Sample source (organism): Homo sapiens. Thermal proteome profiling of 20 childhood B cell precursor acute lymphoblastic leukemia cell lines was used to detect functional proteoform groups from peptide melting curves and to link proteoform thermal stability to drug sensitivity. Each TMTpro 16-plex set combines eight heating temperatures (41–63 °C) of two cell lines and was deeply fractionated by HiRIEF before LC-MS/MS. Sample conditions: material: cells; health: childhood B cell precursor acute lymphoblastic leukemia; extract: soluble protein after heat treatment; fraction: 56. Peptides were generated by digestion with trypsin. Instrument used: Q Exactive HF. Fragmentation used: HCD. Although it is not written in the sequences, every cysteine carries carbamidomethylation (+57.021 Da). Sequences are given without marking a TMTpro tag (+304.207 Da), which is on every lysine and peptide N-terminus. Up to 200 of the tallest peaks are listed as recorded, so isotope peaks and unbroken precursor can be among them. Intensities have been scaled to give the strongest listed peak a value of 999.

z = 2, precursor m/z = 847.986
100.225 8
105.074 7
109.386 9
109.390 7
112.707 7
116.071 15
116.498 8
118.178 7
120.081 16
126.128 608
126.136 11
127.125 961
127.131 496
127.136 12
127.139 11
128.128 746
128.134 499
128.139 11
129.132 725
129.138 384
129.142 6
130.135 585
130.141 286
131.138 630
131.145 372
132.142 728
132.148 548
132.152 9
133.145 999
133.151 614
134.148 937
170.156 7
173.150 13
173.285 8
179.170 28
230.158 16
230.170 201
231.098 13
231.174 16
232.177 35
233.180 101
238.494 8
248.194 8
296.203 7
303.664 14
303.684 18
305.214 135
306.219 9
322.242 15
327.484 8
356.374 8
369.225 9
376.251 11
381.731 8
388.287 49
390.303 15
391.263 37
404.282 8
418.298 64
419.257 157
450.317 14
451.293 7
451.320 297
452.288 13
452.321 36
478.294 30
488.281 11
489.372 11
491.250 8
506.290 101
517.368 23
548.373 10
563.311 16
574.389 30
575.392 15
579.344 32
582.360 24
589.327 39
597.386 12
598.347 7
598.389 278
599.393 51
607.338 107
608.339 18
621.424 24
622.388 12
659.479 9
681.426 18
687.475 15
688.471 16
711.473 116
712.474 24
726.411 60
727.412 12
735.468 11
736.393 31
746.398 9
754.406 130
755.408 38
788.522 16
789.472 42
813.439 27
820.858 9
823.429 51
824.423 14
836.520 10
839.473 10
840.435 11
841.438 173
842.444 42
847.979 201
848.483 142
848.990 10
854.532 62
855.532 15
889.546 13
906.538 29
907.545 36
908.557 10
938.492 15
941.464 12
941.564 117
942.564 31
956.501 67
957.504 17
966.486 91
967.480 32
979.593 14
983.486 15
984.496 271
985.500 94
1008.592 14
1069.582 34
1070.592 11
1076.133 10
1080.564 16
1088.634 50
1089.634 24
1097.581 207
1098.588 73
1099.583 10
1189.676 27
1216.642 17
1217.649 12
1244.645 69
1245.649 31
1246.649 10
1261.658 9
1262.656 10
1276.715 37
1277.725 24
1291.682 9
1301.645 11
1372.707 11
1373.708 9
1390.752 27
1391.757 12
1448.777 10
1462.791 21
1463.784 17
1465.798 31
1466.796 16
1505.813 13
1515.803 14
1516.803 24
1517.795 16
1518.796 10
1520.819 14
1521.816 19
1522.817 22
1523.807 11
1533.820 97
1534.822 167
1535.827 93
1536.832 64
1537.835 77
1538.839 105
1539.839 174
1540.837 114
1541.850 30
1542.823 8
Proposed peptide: NSTFSE(+14.02)IFK
Match confidence: fairly confident
Modified residues: methylation on E6
Matched intensity: 84%
Bonds covered: 8 of 8
Protein match: Transketolase (TKT, P29401)
Position in protein: 344-352
Organism: Homo sapiens
Fragment assignments:
133.145 → tag reporter
127.125 → tag reporter
134.148 → tag reporter
128.128 → tag reporter
132.142 → tag reporter
129.132 → tag reporter
131.138 → tag reporter
133.151 → tag reporter
126.128 → tag reporter
130.135 → tag reporter
132.148 → tag reporter
128.134 → tag reporter
127.131 → tag reporter
129.138 → tag reporter
131.145 → tag reporter
451.320 → y1
130.141 → tag reporter
598.389 → y2
984.496 → b6
1097.581 → b7
847.979 → precursor 2+
841.438 → b5
419.257 → b1
848.483 → precursor 2+ iso1
305.214 → cleaved tag
754.406 → b4
941.564 → y5
711.473 → y3
607.338 → b3
506.290 → b2
985.500 → b6 iso1
966.486 → b6-H2O
1098.588 → b7 iso1
1244.645 → b8
956.501 → a6
854.532 → y4
726.411 → a4
823.429 → b5-H2O
599.393 → y2 iso1
1088.634 → y6
842.444 → b5 iso1
589.327 → b3-H2O
755.408 → b4 iso1
1276.715 → y8
391.263 → a1
452.321 → y1 iso1
1069.582 → a7
579.344 → a3
1245.649 → b8 iso1
942.564 → y5 iso1
736.393 → b4-H2O
478.294 → a2
813.439 → a5
1189.676 → y7
712.474 → y3 iso1
1277.725 → y8 iso1
1089.634 → y6 iso1
608.339 → b3 iso1
957.504 → a6 iso1
120.081 → imm. F
1080.564 → b7-NH3
855.532 → y4 iso1
231.098 → SE(+14.02) internal
127.136 → tag reporter
727.412 → a4 iso1
1070.592 → a7 iso1
127.139 → tag reporter
488.281 → b2-H2O
128.139 → tag reporter
126.136 → tag reporter
1246.649 → b8 iso2
1099.583 → b7 iso2
839.473 → precursor-NH3 2+
836.520 → y4-H2O
848.990 → precursor 2+ iso2
306.219 → cleaved tag iso1
132.152 → tag reporter
491.250 → FSE(+14.02)I internal
129.142 → tag reporter